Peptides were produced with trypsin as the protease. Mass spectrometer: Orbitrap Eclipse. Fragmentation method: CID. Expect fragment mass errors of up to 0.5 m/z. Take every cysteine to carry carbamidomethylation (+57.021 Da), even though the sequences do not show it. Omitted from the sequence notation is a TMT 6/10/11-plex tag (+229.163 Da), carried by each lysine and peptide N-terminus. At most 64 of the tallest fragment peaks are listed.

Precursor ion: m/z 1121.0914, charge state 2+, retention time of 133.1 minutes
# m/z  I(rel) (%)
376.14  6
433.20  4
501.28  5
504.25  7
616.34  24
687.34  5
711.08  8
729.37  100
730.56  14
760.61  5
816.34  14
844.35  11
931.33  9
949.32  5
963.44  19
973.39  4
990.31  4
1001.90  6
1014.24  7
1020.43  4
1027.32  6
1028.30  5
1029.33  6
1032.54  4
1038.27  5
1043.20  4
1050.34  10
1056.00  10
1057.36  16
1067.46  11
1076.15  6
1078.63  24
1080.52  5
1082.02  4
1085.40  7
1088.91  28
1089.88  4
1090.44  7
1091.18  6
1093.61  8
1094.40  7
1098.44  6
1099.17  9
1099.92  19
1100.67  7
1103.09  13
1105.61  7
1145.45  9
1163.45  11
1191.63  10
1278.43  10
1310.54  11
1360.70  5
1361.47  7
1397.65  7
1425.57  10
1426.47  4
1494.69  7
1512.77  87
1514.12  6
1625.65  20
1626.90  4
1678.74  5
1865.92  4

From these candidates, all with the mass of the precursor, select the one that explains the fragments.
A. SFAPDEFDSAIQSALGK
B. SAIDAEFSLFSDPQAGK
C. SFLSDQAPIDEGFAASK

B, which is SAIDAEFSLFSDPQAGK. Count of matched b and y ions: 5 for A, 22 for B and 3 for C.

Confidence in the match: 0.99
What each peak is: [(729.37, "y5"), (1512.77, "b12"), (616.34, "b4"), (1078.63, "y8"), (1625.65, "y13"), (963.44, "b7"), (730.56, "y5 M+1"), (816.34, "b6"), (1163.45, "b9"), (1310.54, "b10"), (844.35, "y6"), (1425.57, "y11"), (1278.43, "y10"), (1050.34, "b8"), (1191.63, "y9"), (1145.45, "b9-H2O"), (931.33, "y7"), (504.25, "y3"), (1397.65, "b11"), (1494.69, "b12-H2O"), (376.14, "y1"), (687.34, "b5"), (501.28, "b3"), (1032.54, "b8-H2O"), (433.20, "y2"), (1426.47, "y11 M+1"), (1865.92, "b16")]